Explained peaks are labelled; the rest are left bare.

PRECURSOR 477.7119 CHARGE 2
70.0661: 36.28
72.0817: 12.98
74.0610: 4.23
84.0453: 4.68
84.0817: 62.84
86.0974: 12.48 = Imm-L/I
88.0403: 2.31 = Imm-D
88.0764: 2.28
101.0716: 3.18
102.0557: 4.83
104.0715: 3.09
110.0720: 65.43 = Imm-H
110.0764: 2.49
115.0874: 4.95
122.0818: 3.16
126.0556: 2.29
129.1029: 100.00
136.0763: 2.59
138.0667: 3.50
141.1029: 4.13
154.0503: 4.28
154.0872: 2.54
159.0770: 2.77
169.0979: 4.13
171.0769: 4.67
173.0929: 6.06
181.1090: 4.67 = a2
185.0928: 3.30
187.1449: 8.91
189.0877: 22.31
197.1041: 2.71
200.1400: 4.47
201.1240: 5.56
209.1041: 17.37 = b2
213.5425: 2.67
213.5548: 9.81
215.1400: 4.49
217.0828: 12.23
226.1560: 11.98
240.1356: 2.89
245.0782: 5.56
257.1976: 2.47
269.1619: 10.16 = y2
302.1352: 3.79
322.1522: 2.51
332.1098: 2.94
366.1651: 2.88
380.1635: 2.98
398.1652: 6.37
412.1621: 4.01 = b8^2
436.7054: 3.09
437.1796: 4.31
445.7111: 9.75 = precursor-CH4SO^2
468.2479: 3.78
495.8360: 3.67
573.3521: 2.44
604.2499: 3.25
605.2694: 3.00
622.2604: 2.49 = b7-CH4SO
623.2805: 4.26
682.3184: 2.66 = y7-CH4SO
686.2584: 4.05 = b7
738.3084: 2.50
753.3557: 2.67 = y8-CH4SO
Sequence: HAM(ox)DGASHL, 0.90
PTMs: oxidation on M3 | Formula: C38H59N13O14S | Matched intensity: 24% | Backbone bonds with an ion: 3 of 8 | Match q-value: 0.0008 | Organism: Homo sapiens | Observed mass: 953.409 Da | Order not shown by the fragments: H1-A2, M3-S7

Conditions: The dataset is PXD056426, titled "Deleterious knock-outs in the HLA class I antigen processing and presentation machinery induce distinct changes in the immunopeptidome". Species sampled: Homo sapiens. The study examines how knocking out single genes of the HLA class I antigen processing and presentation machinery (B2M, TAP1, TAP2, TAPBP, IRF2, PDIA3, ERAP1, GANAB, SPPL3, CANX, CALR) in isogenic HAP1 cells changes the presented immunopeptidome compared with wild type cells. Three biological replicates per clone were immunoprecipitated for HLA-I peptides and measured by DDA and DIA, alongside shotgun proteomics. Sample details: strain: HAP1; material: cultured cells; extract: HLA class I immunopeptides (W6/32 immunoprecipitation). Enzyme field: none; sample not digested. Fragment spectra were generated by HCD and measured on Q Exactive HF.